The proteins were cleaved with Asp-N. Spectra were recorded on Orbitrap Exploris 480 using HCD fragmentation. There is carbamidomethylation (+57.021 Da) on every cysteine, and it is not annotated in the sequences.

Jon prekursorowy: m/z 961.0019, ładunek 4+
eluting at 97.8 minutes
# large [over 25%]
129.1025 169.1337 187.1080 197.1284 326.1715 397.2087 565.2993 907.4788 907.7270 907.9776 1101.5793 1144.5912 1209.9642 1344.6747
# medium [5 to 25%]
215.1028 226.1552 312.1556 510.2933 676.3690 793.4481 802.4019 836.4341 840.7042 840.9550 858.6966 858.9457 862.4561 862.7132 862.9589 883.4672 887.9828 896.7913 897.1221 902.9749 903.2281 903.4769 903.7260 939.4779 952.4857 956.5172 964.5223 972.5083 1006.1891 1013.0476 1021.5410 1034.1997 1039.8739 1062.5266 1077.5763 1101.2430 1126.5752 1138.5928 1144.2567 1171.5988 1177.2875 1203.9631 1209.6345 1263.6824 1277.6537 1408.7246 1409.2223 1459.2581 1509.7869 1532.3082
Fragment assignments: 187.1080 a2 | 215.1028 b2 | 312.1556 b3 | 326.1715 internal PVE | 397.2087 internal PVEA | 510.2933 internal PVEAL | 565.2993 y5 | 836.4341 y7 | 887.9828 y15^2 | 896.7913 y22^3 | 897.1221 y22^3 13C | 907.4788 y31^4 | 907.7270 y31^4 13C | 907.9776 y31^4 13C2 | 939.4779 y23^3 | 956.5172 y16^2 | 964.5223 y8 | 972.5083 y24^3 | 1006.1891 y25^3 | 1013.0476 y17^2 | 1039.8739 y26^3 | 1077.5763 y18^2 | 1101.2430 y28^3 | 1101.5793 y28^3 13C | 1144.2567 y29^3 | 1144.5912 y29^3 13C | 1177.2875 y30^3 | 1209.6345 y31^3 | 1209.9642 y31^3 13C | 1263.6824 y10 | 1344.6747 y22^2 | 1408.7246 y23^2 | 1409.2223 y23^2 13C
Rank 1: DVPVEALTTVKPYCNEIHAQAQLWLKRDPKASY, probability 0.98
Molecular formula: C173H270N46O51S
Calculated mass: 3839.9669 Da
Cleavages seen: 17 of 32
Precursor neutral mass: 3839.978 Da
Order not fixed by the main ion series: D1-V2, A6-L7, P12-N15, A19-L23, W24-L25, R27-D28, P29-Y33